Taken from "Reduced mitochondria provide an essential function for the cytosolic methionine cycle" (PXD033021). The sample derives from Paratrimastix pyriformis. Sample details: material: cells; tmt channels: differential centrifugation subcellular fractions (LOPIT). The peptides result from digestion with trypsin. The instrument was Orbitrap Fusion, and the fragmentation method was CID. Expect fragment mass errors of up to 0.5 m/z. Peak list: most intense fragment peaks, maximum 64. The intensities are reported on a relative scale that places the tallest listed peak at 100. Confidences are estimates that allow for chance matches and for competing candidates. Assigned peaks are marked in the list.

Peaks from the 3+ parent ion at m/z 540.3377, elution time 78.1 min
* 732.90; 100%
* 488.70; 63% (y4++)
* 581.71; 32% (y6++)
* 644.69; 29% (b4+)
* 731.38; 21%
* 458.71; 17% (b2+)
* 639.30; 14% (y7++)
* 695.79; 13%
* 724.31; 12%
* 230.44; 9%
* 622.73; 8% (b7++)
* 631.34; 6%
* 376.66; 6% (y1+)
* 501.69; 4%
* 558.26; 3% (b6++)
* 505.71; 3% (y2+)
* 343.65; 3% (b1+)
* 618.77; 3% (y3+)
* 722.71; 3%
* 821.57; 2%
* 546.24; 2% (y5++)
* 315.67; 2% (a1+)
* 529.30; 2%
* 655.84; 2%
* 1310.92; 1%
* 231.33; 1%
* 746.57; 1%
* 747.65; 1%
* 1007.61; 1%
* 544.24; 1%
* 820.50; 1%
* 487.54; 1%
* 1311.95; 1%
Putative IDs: {"(tmt)-IDADK(tmt)LEK(tmt)": 0.99}
PTMs: a TMT 6/10/11-plex tag on the N-terminus, a TMT 6/10/11-plex tag on K5 and a TMT 6/10/11-plex tag on K8; Elemental formula: C64[13C]12H130N13[15N]3O21; Monoisotopic mass: 1617.9910 Da; Mass error: +0.2 ppm; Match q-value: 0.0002; Measured neutral mass: 1617.991 Da; Stretches of unproven order: none